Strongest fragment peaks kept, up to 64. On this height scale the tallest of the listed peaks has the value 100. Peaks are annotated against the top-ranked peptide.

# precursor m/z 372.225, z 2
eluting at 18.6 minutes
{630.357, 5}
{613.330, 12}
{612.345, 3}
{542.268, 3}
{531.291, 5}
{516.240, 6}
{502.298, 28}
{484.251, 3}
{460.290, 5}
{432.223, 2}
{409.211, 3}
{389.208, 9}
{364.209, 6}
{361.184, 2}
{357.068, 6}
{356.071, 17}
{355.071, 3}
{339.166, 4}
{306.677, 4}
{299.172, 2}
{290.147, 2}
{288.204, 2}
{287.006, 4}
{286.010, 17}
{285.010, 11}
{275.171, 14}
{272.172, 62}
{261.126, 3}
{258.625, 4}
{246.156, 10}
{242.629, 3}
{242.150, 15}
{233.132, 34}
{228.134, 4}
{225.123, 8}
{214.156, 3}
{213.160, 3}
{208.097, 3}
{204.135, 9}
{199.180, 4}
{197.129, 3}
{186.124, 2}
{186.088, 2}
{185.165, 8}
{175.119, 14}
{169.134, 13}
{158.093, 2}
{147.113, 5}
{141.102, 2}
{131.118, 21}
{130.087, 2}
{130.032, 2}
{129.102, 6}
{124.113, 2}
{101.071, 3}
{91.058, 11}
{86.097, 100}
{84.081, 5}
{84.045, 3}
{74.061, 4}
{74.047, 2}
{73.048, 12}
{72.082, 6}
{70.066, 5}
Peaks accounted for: 147.113 (y1), 204.135 (y2), 275.171 (y3), 502.298 (y5), 630.357 (y6), 242.150 (b2), 129.102 (y1-18), 130.087 (y1-17), 186.124 (y2-18), 613.330 (y6-17), 225.123 (b2-17), 214.156 (a2), 299.172 (internal INA), 84.045 (imm. Q-17), 84.081 (imm. K-17), 86.097 (imm. L/I), 101.071 (imm. Q)
Proposed peptide: LQINAGK
ID confidence: 99%
Monoisotopic mass: 742.4337 Da
Cleavages seen: 5 of 6
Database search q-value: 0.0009
Organism: Frankia alni
Precursor neutral mass: 742.435 Da

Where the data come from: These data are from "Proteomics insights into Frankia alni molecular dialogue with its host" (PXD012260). Organism of origin: Frankia alni ACN14a. Conditions of this sample: strain: ACN14a. The peptides result from digestion with trypsin. Mass spectrometer used: Q Exactive.